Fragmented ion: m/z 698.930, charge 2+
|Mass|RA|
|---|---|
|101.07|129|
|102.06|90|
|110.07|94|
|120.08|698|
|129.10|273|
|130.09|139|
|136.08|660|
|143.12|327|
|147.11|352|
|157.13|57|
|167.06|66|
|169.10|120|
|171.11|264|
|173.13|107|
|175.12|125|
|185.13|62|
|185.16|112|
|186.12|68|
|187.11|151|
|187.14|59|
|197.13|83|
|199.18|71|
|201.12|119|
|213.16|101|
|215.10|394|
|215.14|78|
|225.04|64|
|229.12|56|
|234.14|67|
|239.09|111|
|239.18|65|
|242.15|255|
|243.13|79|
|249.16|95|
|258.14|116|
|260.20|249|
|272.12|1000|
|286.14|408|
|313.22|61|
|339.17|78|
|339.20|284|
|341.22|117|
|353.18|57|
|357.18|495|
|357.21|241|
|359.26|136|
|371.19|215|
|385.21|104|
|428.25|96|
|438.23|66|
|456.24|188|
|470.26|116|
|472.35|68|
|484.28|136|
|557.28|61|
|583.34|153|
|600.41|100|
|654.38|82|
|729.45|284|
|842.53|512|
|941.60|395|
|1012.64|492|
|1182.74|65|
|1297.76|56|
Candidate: VDGLAVLEQLVLK - 90%
Elemental formula: C64H113N15O19; Calculated monoisotopic mass: 1395.8337 Da; Matched intensity: 61%; Residues whose order the peaks leave open: none
Peak assignments:
101.07	immonium Q
102.06	immonium E
129.10	y_1-18
130.09	y_1-17
147.11	y_1
187.11	a_2
215.10	b_2
242.15	internal-GLA
260.20	y_2
272.12	b_3
286.14	internal-DGL
341.22	internal-QLV
353.18	internal-LEQ-18
357.18	internal-DGLA
357.21	a_4
359.26	y_3
371.19	internal-LEQ
385.21	b_4
428.25	a_5
438.23	b_5-18
456.24	b_5
470.26	internal-VLEQ
472.35	y_4
484.28	internal-LEQL
600.41	y_5
729.45	y_6
842.53	y_7
941.60	y_8
1012.64	y_9
1182.74	y_11
1297.76	y_12

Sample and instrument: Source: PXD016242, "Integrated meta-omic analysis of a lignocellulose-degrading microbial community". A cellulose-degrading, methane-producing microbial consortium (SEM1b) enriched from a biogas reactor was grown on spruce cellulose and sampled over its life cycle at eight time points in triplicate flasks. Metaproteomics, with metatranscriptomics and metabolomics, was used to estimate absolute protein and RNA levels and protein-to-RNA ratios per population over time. Sample conditions: organism: SEM1b microbial consortium (Ruminiclostridium thermocellum, Coprothermobacter proteolyticus, Methanothermobacter thermautotrophicus and others); material: cells from culture; medium: spruce cellulose medium; time: 23 h. Proteolysis was carried out with trypsin. Setup: Q Exactive, HCD.